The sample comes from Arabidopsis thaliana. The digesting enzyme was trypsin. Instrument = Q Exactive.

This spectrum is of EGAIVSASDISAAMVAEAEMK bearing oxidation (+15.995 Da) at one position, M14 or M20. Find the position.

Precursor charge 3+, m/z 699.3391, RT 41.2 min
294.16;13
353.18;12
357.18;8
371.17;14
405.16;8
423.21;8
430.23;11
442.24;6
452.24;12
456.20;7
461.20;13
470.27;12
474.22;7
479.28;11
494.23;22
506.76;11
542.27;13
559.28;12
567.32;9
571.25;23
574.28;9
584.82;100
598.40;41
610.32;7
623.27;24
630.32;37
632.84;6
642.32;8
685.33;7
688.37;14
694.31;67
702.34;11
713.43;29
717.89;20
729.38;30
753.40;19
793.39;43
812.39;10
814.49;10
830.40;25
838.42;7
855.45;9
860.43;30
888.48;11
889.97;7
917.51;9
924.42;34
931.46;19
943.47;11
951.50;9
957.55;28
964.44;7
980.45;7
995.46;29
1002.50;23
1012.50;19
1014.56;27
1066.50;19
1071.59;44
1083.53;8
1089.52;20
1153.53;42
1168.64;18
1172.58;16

y_5 at 623.27, y_6 at 694.31 and y_7 at 793.39 can be explained by M20 but not by M14. The site is M20, and the peptide is written EGAIVSASDISAAMVAEAEM(+15.99)K.

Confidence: 0.99
Peak assignments:
353.18 → b_4-H2O
430.23 → y_4-CH4SO
470.27 → b_5
494.23 → y_4
559.28 → y_5-CH4SO
610.32 → b_7-H2O
623.27 → y_5
630.32 → y_6-CH4SO
694.31 → y_6
729.38 → y_7-CH4SO
793.39 → y_7
812.39 → b_9-H2O
830.40 → b_9
924.42 → y_8
931.46 → y_9-CH4SO
943.47 → b_10
995.46 → y_9
1002.50 → y_10-CH4SO
1012.50 → b_11-H2O
1066.50 → y_10
1083.53 → b_12-H2O
1089.52 → y_11-CH4SO
1153.53 → y_11
1172.58 → b_13